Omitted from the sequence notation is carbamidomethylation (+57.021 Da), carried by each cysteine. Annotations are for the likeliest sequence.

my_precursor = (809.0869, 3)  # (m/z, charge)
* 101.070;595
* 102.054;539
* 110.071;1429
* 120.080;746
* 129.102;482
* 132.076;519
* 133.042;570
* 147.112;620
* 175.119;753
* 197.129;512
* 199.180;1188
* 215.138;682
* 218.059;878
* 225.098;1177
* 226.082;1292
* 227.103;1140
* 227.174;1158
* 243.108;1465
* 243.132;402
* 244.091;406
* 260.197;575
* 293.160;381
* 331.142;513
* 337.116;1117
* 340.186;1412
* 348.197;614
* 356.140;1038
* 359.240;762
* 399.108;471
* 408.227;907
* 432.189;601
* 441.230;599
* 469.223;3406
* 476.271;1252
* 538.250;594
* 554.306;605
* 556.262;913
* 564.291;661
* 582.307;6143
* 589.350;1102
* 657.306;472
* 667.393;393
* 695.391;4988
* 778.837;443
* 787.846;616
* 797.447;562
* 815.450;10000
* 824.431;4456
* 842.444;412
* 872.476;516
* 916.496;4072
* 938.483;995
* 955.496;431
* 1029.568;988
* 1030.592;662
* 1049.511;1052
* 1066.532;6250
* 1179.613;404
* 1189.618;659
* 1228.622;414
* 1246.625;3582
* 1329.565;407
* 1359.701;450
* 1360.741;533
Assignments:
| m/z | ion |
|---|---|
| 815.450 | y7 |
| 1066.532 | b9 |
| 582.307 | b5 |
| 695.391 | b6 |
| 824.431 | b7 |
| 916.496 | y8 |
| 1246.625 | y11 |
| 469.223 | b4 |
| 243.108 | int. NQ |
| 110.071 | imm(H) |
| 340.186 | int. PEL |
| 226.082 | int. EN-H2O |
| 476.271 | y4 |
| 199.180 | int. IL-CO |
| 225.098 | b2 |
| 227.174 | int. IL |
| 227.103 | int. PE |
| 589.350 | y5 |
| 1049.511 | b9-NH3 |
| 356.140 | b3 |
| 938.483 | b8 |
| 1029.568 | y9 |
| 556.262 | int. PELSE |
| 408.227 | y7++ |
| 218.059 | int. GC |
| 215.138 | int. LT |
| 564.291 | b5-H2O |
| 1189.618 | y10 |
| 147.112 | y1 |
| 348.197 | b6++ |
| 432.189 | int. GCLT |
| 441.230 | a4 |
| 101.070 | imm(Q) |
| 260.197 | y2 |
| 133.042 | imm(C(cam)) |
| 797.447 | y7-H2O |
| 102.054 | imm(E) |
| 331.142 | int. IGC |
| 197.129 | int. LT-H2O |
| 129.102 | y1-H2O |
| 1359.701 | y12 |
| 1228.622 | y11-H2O |
| 244.091 | int. EN |
| 1179.613 | b10 |
| 243.132 | int. LE |
| 667.393 | a6 |
Potential peptides:
1. HSMILLENQIGCLTPELSELK (99%)
Modified residues: only the fixed ones
Precursor mass error: -0.2 ppm
Explained intensity: 88%
Bonds covered: 17 of 20
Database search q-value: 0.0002
Neutral mass: 2424.239 Da
Stretches of unproven order: H1-S2, P15-E16, S18-E19

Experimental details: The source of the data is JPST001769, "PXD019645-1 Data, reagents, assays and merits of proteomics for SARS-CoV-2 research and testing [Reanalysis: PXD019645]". Digest: trypsin. The experiment used Orbitrap Fusion Lumos as its mass spectrometer.